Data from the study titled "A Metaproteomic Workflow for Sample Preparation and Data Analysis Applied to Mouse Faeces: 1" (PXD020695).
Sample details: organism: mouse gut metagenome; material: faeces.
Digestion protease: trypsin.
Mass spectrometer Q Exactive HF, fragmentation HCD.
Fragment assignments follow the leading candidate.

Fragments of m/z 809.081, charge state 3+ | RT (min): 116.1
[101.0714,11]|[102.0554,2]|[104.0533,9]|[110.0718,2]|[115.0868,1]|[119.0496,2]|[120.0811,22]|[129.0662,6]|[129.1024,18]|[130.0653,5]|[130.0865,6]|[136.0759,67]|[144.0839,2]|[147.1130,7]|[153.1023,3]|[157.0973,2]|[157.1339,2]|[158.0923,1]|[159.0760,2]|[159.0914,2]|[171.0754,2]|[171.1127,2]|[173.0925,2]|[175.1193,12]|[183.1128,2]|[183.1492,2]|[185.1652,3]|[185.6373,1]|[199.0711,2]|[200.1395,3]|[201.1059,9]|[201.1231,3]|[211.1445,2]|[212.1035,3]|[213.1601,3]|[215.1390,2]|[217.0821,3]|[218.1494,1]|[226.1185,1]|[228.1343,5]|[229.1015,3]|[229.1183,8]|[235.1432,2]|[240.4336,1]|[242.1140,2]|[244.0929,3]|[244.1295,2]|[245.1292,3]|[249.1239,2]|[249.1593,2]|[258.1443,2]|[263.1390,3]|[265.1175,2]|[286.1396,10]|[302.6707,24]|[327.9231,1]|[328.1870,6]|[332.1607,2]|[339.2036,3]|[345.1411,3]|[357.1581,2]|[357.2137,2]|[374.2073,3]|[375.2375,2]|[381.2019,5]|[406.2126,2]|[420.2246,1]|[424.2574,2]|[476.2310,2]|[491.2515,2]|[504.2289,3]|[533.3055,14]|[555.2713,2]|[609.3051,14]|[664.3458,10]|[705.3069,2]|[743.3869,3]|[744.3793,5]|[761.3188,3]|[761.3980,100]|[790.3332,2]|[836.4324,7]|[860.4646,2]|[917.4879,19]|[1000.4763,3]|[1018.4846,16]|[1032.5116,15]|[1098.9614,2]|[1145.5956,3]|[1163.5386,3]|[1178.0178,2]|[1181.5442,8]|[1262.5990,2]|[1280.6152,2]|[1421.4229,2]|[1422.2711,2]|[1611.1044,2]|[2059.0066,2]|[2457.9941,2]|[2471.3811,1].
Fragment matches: {"y1 +R": 175.1193, "y3 +SI": 375.2375, "y5 +GT": 533.3055, "y6 +M": 664.3458, "y7 +P": 761.3980, "y7 2+": 381.2019, "y8 +V": 860.4646, "y9 +G": 917.4879, "y10 +D": 1032.5116, "y11 +I": 1145.5956, "b2 +GV": 157.0973, "b11": 1018.4846, "b12 +Y": 1181.5442, "b13 +V": 1280.6152, "y1-NH3": 158.0923, "y7-H2O": 743.3869, "y7-NH3": 744.3793, "b9-H2O": 790.3332, "b11-H2O": 1000.4763, "b12-H2O": 1163.5386, "b13-H2O": 1262.5990, "a2": 129.1024, "internal GT": 159.0760, "internal SI-H2O": 183.1128, "internal PL-CO": 183.1492, "internal VI-CO": 185.1652, "internal DT-H2O": 199.0711, "internal PM-CO": 201.1059, "internal SI": 201.1231, "internal PL": 211.1445, "internal VI": 213.1601, "internal DT": 217.0821, "internal VGS-H2O": 226.1185, "internal PM": 229.1015, "internal ID": 229.1183, "internal YV-CO": 235.1432, "internal VGS": 244.1295, "internal YV": 263.1390, "internal TSP": 286.1396, "internal VID": 328.1870, "internal PLY": 374.2073, "internal YVID": 491.2515, "imm(M)": 104.0533, "imm(F)": 120.0811, "imm(Y)": 136.0759}
ID: GVGSFGDTSPLYVIDGVPMGTSIR
Probability correct: 85%
Alternative assignments: something unlisted - 15%
Modified residues: none
Theoretical neutral mass: 2424.1995 Da